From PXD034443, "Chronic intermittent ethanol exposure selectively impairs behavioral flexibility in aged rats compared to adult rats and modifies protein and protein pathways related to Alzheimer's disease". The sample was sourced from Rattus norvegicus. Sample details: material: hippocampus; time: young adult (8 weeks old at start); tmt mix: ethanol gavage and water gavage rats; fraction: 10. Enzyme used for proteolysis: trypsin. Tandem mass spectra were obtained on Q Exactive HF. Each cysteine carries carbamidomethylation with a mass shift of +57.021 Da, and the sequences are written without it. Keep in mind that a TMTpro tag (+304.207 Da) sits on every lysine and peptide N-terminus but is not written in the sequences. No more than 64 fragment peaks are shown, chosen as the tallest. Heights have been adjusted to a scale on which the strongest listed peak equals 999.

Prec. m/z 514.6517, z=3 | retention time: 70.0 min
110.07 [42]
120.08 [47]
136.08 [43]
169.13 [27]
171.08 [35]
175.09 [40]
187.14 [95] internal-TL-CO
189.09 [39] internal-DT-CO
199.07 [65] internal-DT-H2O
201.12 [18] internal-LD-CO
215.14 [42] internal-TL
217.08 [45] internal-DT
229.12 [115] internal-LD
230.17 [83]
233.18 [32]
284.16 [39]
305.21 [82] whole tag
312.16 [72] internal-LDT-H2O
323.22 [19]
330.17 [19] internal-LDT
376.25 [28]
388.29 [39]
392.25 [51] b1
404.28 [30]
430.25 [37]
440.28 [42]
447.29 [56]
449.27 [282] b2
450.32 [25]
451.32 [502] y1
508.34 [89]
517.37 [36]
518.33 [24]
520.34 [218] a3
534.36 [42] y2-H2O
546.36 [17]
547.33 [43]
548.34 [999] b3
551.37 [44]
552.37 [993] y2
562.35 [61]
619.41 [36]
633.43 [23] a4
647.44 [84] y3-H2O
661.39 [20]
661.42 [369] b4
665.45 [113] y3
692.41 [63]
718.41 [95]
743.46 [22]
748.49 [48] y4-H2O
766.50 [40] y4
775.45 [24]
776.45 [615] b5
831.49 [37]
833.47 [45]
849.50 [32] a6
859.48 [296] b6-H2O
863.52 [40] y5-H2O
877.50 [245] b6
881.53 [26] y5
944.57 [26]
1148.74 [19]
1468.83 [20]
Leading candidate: SGVLDTLTK (very high)
Mods: only the fixed ones | Formula: C56[13C]14H122N12[15N]4O21 | Theoretical neutral mass: 1540.9322 Da | Precursor mass error: +0.7 ppm | Share of listed intensity explained: 80% | Bond coverage: 8 of 8 | Protein match: RCG31143 (Mycbp, A6IS38) | Protein positions: 21-29 | Organism: Rattus norvegicus | Residues whose order the peaks leave open: none